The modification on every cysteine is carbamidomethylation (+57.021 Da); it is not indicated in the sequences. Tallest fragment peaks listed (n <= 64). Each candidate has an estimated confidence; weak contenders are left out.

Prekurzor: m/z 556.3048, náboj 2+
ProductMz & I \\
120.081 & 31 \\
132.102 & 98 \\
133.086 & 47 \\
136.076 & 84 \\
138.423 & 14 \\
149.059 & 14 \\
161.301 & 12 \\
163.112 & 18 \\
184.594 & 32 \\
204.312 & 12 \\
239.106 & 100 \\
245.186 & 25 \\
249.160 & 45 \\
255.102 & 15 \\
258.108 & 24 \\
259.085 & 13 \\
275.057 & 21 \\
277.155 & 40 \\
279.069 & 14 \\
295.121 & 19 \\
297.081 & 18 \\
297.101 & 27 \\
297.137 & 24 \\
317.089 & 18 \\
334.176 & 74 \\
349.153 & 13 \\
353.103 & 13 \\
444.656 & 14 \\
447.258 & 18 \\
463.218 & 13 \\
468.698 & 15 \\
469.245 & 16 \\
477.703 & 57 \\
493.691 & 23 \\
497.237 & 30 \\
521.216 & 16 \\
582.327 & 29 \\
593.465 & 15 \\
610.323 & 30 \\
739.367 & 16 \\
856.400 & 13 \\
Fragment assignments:
132.102 y1
245.186 y2
277.155 b2
334.176 b3
497.237 b4
610.323 b5
739.367 b6
249.160 a2
469.245 a4
582.327 a5
447.258 LGYL internal
463.218 GYLE internal
136.076 Y immonium
Proposed peptides:
1) YLGYLEQLL (confidence 99%)
Chemical formula: C54H82N10O15; Mass error: -1.0 ppm; Intensity explained: 44%; Cleavages seen: 7 of 8; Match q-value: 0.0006; Observed mass: 1110.595 Da; Peptide ends: one end was not made by the enzyme; Residues whose order the peaks leave open: Y1-L2

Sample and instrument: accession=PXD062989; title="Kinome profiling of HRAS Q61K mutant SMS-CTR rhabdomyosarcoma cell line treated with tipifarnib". The sample material stems from Homo sapiens. Study of adaptive kinome responses to the farnesyltransferase inhibitor tipifarnib in an HRAS Q61K mutant fusion-negative rhabdomyosarcoma cell line. Cells were exposed to 100 nM tipifarnib for 24 or 48 hours, and active kinases were captured by multiplexed kinase inhibitor beads for LC-MS profiling. Sample conditions: strain: SMS-CTR; material: rhabdomyosarcoma cell line; genotype: HRAS Q61K mutant; extract: multiplexed kinase inhibitor bead enrichment. The protein sample was treated with trypsin for digestion. Tandem mass spectra were obtained on Q Exactive HF by means of HCD fragmentation.